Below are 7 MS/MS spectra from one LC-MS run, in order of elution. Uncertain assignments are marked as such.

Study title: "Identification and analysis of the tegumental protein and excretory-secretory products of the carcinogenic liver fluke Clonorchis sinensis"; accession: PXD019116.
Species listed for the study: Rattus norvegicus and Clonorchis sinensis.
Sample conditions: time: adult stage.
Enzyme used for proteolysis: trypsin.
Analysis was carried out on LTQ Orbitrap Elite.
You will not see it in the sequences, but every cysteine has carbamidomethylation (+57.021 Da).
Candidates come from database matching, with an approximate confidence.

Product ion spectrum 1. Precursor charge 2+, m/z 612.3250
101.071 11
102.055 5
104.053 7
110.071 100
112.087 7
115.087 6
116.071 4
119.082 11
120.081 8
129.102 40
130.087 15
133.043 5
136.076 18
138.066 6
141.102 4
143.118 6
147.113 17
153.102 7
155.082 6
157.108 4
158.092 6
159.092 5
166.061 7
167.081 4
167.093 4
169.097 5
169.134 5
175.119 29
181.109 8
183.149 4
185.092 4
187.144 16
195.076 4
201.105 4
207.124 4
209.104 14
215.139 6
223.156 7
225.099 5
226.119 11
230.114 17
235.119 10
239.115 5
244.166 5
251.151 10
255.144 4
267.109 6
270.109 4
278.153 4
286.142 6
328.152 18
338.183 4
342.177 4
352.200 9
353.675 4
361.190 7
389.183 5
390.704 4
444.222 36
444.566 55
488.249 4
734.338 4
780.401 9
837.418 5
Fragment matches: 147.113 (y1 +K); 278.153 (y2 +M); 209.104 (b2 +HA); 286.142 (b6^2); 734.338 (b7 +Y); 129.102 (y1-18); 130.087 (y1-17); 328.152 (b3-18); 181.109 (a2); 226.119 (PAG internal); 389.183 (PAGY internal); 488.249 (PAGYV internal); 104.053 (immonium M); 110.071 (immonium H); 136.076 (immonium Y)
Sequence: HAHPAGYVLMK
Certainty: 0.65
Also possible: n/a

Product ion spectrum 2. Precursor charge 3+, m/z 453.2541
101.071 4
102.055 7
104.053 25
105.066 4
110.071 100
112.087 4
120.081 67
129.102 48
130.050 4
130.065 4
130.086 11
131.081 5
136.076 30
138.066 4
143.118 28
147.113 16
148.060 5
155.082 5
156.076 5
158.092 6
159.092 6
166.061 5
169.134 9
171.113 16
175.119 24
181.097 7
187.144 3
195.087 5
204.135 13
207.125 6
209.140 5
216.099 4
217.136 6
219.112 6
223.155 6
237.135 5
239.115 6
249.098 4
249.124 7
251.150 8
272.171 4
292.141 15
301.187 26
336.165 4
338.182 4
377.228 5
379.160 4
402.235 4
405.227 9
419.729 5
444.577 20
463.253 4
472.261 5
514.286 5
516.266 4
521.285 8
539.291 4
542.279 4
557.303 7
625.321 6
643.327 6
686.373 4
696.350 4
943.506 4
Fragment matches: 147.113 (y1 +K); 204.135 (y2 +G); 301.187 (y3 +P); 402.235 (y4 +T); 539.291 (y5 +H); 943.506 (y9); 472.261 (y9^2); 171.113 (b2 +IG); 129.102 (y1-18); 130.086 (y1-17); 521.285 (y5-18); 463.253 (y9-18^2); 143.118 (a2); 292.141 (PGH internal); 336.165 (HTP internal); 405.227 (PGHI internal); 643.327 (PGHIHT internal); 104.053 (immonium M); 110.071 (immonium H)
Sequence: IGIMPGHIHTPGK
Certainty: 0.95
Also possible: n/a
PTMs: none; Formula: C61H100N18O15S; Share of listed intensity explained: 49%; Order not shown by the fragments: I1-G2, I3-M4, P5-I8

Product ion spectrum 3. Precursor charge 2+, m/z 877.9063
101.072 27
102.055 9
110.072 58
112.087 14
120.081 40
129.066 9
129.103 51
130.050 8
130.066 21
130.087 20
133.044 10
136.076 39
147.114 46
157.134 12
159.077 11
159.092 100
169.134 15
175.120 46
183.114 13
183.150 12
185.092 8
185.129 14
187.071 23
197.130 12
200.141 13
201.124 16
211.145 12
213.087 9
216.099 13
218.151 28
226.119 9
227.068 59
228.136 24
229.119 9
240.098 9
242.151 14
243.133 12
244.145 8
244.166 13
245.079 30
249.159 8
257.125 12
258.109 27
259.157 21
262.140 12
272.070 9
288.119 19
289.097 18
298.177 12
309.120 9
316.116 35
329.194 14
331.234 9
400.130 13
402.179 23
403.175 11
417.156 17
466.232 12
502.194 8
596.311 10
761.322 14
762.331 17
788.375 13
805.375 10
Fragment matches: 147.114 (y1 +K); 218.151 (y2 +A); 331.234 (y3 +L); 130.050 (b1 +[Acetyl]-S); 245.079 (b2 +D); 316.116 (b3 +A); 502.194 (b4 +W); 129.103 (y1-18); 130.087 (y1-17); 200.141 (y2-18); 201.124 (y2-17); 227.068 (b2-18); 102.055 (a1); 288.119 (a3); 402.179 (WSQ internal); 417.156 (QQC internal); 101.072 (immonium Q); 133.044 (immonium C(cam)); 136.076 (immonium Y); 159.092 (immonium W)
Sequence: [Acetyl]-SDAWSQQCQQYLAK
Certainty: 0.60
Also possible: n/a

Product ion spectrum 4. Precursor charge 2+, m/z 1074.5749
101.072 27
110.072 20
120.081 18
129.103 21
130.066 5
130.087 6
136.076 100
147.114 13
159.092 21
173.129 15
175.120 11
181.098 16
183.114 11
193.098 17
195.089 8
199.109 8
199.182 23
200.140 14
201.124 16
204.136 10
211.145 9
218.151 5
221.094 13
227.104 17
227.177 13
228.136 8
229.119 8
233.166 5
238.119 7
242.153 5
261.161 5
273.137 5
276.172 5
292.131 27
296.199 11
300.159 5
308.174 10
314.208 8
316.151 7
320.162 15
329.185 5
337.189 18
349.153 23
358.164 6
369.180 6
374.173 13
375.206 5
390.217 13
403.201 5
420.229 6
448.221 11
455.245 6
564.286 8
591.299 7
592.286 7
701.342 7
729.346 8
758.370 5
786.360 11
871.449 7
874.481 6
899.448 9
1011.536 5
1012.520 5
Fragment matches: no ion series assigned
Sequence: no peptide assigned

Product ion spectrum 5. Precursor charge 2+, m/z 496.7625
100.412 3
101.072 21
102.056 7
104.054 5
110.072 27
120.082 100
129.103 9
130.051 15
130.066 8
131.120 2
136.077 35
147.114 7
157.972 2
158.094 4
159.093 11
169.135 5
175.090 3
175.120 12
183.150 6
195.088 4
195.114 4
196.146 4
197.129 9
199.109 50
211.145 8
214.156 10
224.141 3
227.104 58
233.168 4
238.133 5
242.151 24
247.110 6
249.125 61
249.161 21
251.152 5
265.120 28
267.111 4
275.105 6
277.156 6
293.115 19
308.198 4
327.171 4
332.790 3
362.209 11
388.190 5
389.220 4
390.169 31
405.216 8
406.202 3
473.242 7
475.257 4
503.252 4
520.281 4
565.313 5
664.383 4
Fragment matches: no ion series assigned
Sequence: no confident match

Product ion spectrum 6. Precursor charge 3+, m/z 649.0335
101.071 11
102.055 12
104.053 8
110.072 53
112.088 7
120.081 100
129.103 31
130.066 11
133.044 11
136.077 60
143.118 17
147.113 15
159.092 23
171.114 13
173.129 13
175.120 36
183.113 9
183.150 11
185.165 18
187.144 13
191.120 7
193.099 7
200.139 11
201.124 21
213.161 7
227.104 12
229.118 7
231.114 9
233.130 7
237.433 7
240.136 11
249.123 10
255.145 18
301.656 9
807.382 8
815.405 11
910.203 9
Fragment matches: no ion series assigned
Sequence: not identified

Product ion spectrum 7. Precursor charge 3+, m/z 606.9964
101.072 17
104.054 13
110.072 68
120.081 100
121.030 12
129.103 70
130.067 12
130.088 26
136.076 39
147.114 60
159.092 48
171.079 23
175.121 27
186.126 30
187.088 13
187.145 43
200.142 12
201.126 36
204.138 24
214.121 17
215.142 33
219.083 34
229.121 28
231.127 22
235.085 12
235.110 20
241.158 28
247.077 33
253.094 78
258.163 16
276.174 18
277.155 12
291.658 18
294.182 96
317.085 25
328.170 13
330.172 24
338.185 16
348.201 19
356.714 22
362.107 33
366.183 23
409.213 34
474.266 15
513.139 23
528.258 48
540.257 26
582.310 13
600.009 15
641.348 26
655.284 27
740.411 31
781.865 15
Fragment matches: 175.121 (y1 +R); 338.185 (y2 +Y); 582.310 (y4 +PF); 291.658 (y4^2); 348.201 (y5^2 +I); 110.072 (immonium H); 120.081 (immonium F); 136.076 (immonium Y)
Sequence: KRHSFSHPFIPFYR
Certainty: 0.60
Also possible: n/a
Apparently also in the isolation window: FKHDLVNVTLDMDFK/3 at m/z 607.98, with 147.114 (y1); 276.174 (b2); 294.182 (y2); 409.213 (y3); 528.258 (b4); 540.257 (y4); 641.348 (b5); 655.284 (y5)